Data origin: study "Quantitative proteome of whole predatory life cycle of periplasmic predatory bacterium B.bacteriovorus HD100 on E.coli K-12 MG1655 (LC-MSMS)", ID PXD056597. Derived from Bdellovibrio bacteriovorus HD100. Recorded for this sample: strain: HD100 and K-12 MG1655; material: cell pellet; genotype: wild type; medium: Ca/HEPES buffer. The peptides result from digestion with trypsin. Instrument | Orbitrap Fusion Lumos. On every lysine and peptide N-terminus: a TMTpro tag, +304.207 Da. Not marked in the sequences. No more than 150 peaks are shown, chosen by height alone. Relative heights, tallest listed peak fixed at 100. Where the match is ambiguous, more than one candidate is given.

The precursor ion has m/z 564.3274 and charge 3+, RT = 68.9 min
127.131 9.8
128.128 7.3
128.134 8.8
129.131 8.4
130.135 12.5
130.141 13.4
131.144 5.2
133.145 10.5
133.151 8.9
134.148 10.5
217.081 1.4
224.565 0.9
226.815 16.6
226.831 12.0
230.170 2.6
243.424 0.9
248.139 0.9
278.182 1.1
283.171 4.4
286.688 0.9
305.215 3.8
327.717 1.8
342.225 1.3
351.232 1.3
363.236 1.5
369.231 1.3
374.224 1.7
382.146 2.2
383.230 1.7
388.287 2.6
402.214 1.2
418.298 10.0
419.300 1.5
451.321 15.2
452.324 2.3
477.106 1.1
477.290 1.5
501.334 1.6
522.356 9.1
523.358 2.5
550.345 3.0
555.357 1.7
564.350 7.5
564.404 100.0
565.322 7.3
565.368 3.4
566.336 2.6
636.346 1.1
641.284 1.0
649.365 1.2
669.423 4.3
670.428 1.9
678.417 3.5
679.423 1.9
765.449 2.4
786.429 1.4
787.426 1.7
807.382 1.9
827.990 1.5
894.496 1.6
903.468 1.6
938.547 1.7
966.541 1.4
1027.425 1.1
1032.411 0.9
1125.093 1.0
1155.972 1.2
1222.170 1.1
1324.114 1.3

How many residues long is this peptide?
The peptide has 9 residues.

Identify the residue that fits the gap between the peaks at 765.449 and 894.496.
The observed gap, 129.047, agrees with the residue mass of glutamate (E), 129.043.

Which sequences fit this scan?
1. IM[Oxidation]ISEQFAK	0.99

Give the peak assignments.
y1 (451.32), y2 (522.36), y3 (669.42), b1 (418.30), b3 (678.42), b4 (765.45), b5 (894.50), b2-CH4SO (501.33), tag ion (305.22), tag reporter (127.13), tag reporter (128.13), tag reporter (128.13), tag reporter (129.13), tag reporter (130.14), tag reporter (130.14), tag reporter (131.14), tag reporter (133.15), tag reporter (133.15), tag reporter (134.15), b1 M+1 (419.30), y1 M+1 (452.32), y2 M+1 (523.36), y3 M+1 (670.43), b3 M+1 (679.42)

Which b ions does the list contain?
b1, b3, b4 and b5.

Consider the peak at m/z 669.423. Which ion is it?
You are looking at y3 at m/z 669.423, which corresponds to the last 3 residues (FAK), charge 1+.

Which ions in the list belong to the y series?
y1, y2 and y3.

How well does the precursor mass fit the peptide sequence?
The error is -1.0 ppm relative to the theoretical m/z of 564.3280.